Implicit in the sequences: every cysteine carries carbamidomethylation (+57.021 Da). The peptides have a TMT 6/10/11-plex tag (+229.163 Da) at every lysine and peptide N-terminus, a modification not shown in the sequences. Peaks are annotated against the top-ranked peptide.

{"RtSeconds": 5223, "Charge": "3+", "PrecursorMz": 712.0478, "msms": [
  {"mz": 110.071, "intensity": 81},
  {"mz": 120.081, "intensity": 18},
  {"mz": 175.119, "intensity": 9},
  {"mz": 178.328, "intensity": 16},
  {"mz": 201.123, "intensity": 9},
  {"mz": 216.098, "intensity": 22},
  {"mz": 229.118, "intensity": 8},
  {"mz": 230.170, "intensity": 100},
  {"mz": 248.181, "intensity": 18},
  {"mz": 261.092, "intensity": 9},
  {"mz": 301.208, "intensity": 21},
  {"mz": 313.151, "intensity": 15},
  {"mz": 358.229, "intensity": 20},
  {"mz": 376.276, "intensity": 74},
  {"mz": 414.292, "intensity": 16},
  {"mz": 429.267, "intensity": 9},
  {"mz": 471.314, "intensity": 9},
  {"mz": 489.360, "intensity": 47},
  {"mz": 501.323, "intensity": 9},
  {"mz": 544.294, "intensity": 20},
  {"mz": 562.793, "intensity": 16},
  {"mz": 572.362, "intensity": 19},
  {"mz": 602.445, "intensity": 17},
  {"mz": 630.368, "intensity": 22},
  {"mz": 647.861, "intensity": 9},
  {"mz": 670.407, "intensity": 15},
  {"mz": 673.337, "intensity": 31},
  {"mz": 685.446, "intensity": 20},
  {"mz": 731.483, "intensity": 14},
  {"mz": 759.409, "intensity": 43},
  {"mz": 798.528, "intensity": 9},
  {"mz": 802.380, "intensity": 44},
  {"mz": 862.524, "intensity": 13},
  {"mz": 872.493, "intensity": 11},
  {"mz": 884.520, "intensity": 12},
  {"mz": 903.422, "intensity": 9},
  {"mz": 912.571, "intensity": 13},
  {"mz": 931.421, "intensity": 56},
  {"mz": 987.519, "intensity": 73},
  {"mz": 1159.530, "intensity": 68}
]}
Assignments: 230.170 cleaved tag, 358.229 b2, 376.276 y1, 489.360 y2, 544.294 b4, 602.445 y3, 673.337 b5, 731.483 y4, 802.380 b6, 862.524 y5, 903.422 a7, 931.421 b7, 1159.530 b9
Rank 1: GAGEEEEIDIMELLK
Confidence in the match: 0.99
Competing matches: none
Modified residues: only the fixed ones
Error: -3.0 ppm
Precursor neutral mass: 2133.122 Da
Stretches of unproven order: G1-A2, G3-E4, I8-D9

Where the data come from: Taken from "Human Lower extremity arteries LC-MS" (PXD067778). Species of origin: Homo sapiens. Proteins were subjected to digestion with trypsin. The instrument was TripleTOF 5600, and the fragmentation method was HCD.